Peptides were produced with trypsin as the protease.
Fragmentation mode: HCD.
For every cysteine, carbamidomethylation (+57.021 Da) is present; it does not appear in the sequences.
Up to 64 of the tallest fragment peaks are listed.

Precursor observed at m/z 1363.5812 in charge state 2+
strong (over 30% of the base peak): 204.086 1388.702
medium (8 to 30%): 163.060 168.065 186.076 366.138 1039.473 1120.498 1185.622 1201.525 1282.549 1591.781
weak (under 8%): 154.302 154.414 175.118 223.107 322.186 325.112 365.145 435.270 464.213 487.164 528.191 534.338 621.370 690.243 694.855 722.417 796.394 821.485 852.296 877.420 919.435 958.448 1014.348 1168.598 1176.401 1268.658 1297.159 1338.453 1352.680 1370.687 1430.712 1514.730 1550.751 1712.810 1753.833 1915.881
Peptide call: SYN[Glycan:HexNAc2Hex7]VTSVLFR
Est. probability: 90%
Other candidates: none in contention
Elemental formula: C112H180N16O61 | Precursor error: +0.1 ppm | Bond coverage: 7 of 9
Peak assignments: 168.065 HexNAc-2H2O; 175.118 y(1); 186.076 HexNAc-H2O; 204.086 HexNAc; 223.107 a(2); 322.186 y(2); 365.145 b(3); 366.138 HexHexNAc; 435.270 y(3); 464.213 b(4); 528.191 Hex2HexNAc; 534.338 y(4); 621.370 y(5); 694.855 Y1++; 722.417 y(6); 796.394 Y2++; 821.485 y(7); 877.420 Y3++; 958.448 Y4++; 1039.473 Y5++; 1185.622 Y0; 1388.702 Y1; 1591.781 Y2; 1753.833 Y3; 1915.881 Y4